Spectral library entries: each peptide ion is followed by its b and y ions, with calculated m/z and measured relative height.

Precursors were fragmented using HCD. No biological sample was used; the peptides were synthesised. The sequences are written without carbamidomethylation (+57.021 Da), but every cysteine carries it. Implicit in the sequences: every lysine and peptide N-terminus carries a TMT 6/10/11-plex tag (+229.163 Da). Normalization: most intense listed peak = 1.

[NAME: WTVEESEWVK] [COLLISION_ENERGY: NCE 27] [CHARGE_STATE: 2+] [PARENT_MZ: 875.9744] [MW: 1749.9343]
m/z (Th) | RelativeIntensity | label
:--- | :--- | :---
376.276 | 1.00 | y1
416.250 | 0.65 | b1
475.344 | 0.35 | y2
517.297 | 0.29 | b2
616.366 | 0.29 | b3
661.423 | 0.47 | y3
745.408 | 0.35 | b4
790.466 | 0.12 | y4
874.451 | 0.35 | b5
877.498 | 0.41 | y5
961.483 | 0.12 | b6
1006.541 | 0.18 | y6
1090.525 | 0.29 | b7
1135.583 | 0.24 | y7
1234.652 | 0.12 | y8
1276.605 | 0.12 | b8
1335.699 | 0.24 | y9
1375.673 | 0.18 | b9

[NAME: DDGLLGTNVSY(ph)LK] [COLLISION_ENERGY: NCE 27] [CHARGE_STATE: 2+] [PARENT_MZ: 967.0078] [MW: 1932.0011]
m/z (Th) | RelativeIntensity | label
:--- | :--- | :---
345.197 | 0.29 | b1
376.276 | 0.77 | y1
460.224 | 1.00 | b2
489.360 | 0.27 | y2
517.246 | 0.14 | b3
630.330 | 0.35 | b4
732.389 | 0.10 | y3
743.414 | 0.64 | b5
800.435 | 0.10 | b6
819.422 | 0.28 | y4
901.483 | 0.15 | b7
1015.526 | 0.14 | b8
1032.533 | 0.16 | y6
1114.594 | 0.23 | b9
1133.581 | 0.11 | y7
1190.602 | 0.45 | y8
1303.686 | 0.19 | y9
1473.792 | 0.46 | y11
1557.740 | 0.19 | b12
1588.818 | 0.10 | y12

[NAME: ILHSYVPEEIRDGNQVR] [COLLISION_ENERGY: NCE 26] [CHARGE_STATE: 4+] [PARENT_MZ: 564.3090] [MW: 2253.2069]
m/z (Th) | RelativeIntensity | label
:--- | :--- | :---
175.119 | 0.04 | y1
297.202 | 0.20 | b3 2+
340.718 | 0.20 | b4 2+
343.254 | 0.01 | b1
422.250 | 0.23 | b5 2+
438.225 | 0.15 | y11 3+
456.338 | 0.12 | b2
471.248 | 0.01 | y12 3+
471.784 | 0.23 | b6 2+
479.265 | 0.18 | y8 2+
543.786 | 0.04 | y9 2+
573.310 | 0.03 | y5
584.832 | 0.02 | b8 2+
593.397 | 0.07 | b3
608.307 | 0.03 | y10 2+
649.353 | 0.05 | b9 2+
656.834 | 1.00 | y11 2+
688.337 | 0.01 | y6
706.368 | 0.19 | y12 2+
787.900 | 0.15 | y13 2+
831.416 | 0.23 | y14 2+
843.493 | 0.02 | b5
942.561 | 0.05 | b6

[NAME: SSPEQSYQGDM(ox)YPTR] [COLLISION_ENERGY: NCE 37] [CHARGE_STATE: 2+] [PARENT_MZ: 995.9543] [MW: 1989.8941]
m/z (Th) | RelativeIntensity | label
:--- | :--- | :---
175.119 | 0.44 | y1
276.167 | 0.02 | y2
317.202 | 0.79 | b1
373.219 | 0.44 | y3
404.234 | 1.00 | b2
536.283 | 0.30 | y4
630.330 | 0.53 | b4
683.318 | 0.33 | y5
758.388 | 0.47 | b5
845.420 | 0.42 | b6
855.367 | 0.05 | y7
983.425 | 0.05 | y8
1008.484 | 0.30 | b7
1136.542 | 0.21 | b8
1146.488 | 0.04 | y9
1193.564 | 0.11 | b9
1233.521 | 0.05 | y10
1308.591 | 0.81 | b10
1361.579 | 0.05 | y11
1455.626 | 0.04 | b11
1587.674 | 0.05 | y13

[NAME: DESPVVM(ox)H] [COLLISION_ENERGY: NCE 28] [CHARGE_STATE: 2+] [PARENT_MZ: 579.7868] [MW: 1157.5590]
m/z (Th) | RelativeIntensity | label
:--- | :--- | :---
156.077 | 0.82 | y1
303.112 | 0.36 | y2
345.197 | 0.18 | b1
402.181 | 0.16 | y3
474.240 | 0.04 | b2
561.272 | 0.11 | b3
598.302 | 0.04 | y5
757.393 | 0.78 | b5
814.376 | 0.07 | y7
856.461 | 1.00 | b6
1003.497 | 0.71 | b7

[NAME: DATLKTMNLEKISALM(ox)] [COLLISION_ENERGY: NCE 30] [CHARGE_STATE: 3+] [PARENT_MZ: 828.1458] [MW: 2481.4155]
m/z (Th) | RelativeIntensity | label
:--- | :--- | :---
166.053 | 0.50 | y1
279.137 | 0.20 | y2
345.197 | 1.00 | b1
416.234 | 0.17 | b2
494.316 | 0.43 | b5 2+
517.282 | 0.13 | b3
544.839 | 0.50 | b6 2+
575.341 | 0.13 | y8 2+
610.360 | 0.57 | b7 2+
630.366 | 0.13 | b4
667.381 | 0.70 | b8 2+
723.923 | 0.53 | b9 2+
788.444 | 0.63 | b10 2+
927.036 | 0.17 | y12 2+
967.073 | 0.17 | b11 2+
1023.615 | 0.37 | b12 2+
1036.591 | 0.17 | y7
1102.650 | 0.13 | b14 2+
1159.192 | 0.23 | b15 2+

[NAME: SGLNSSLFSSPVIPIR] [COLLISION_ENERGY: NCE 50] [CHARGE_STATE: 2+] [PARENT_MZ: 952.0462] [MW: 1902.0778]
m/z (Th) | RelativeIntensity | label
:--- | :--- | :---
175.119 | 1.00 | y1
288.203 | 0.09 | y2
317.202 | 0.59 | b1
374.224 | 0.84 | b2
385.256 | 0.37 | y3
487.308 | 0.53 | b3
498.340 | 0.08 | y4
597.408 | 0.01 | y5
601.351 | 0.58 | b4
688.383 | 0.37 | b5
694.461 | 0.09 | y6
775.415 | 0.65 | b6
781.493 | 0.04 | y7
868.525 | 0.03 | y8
888.499 | 0.25 | b7
1015.594 | 0.01 | y9
1035.567 | 0.07 | b8
1122.599 | 0.03 | b9
1209.631 | 0.01 | b10

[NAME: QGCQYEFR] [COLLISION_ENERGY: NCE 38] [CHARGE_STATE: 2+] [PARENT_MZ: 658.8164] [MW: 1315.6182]
m/z (Th) | RelativeIntensity | label
:--- | :--- | :---
175.119 | 1.00 | y1
322.187 | 0.85 | y2
358.229 | 0.51 | b1
415.250 | 0.18 | b2
451.230 | 0.09 | y3
575.281 | 0.33 | b3
614.293 | 0.10 | y4
703.339 | 0.68 | b4
742.352 | 0.06 | y5
866.403 | 0.29 | b5
902.383 | 0.05 | y6
959.404 | 0.32 | y7
995.445 | 0.53 | b6
1142.514 | 0.15 | b7

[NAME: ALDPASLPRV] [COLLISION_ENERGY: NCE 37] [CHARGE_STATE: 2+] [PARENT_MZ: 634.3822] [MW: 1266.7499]
m/z (Th) | RelativeIntensity | label
:--- | :--- | :---
301.207 | 0.17 | b1
371.240 | 0.06 | y3
414.291 | 0.09 | b2
484.324 | 0.02 | y4
529.318 | 1.00 | b3
571.356 | 0.01 | y5
575.843 | 0.04 | b9 2+
626.371 | 0.02 | b4
642.393 | 0.02 | y6
697.408 | 0.04 | b5
739.446 | 0.75 | y7
784.440 | 0.07 | b6
854.473 | 0.02 | y8
897.524 | 0.04 | b7
967.557 | 0.02 | y9

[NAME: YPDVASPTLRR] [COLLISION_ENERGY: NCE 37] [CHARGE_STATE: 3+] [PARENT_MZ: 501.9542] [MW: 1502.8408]
m/z (Th) | RelativeIntensity | label
:--- | :--- | :---
175.119 | 0.31 | y1
321.706 | 0.23 | y5 2+
331.220 | 0.02 | y2
365.222 | 0.18 | y6 2+
393.234 | 0.31 | b1
400.741 | 0.06 | y7 2+
444.304 | 0.01 | y3
450.275 | 0.65 | y8 2+
490.286 | 0.02 | b2
507.788 | 0.02 | y9 2+
545.352 | 0.05 | y4
556.315 | 0.28 | y10 2+
605.313 | 1.00 | b3
642.405 | 0.17 | y5
665.372 | 0.06 | b10 2+
704.382 | 0.36 | b4
729.437 | 0.08 | y6
775.419 | 0.15 | b5
800.474 | 0.05 | y7
862.451 | 0.07 | b6
1111.622 | 0.02 | y10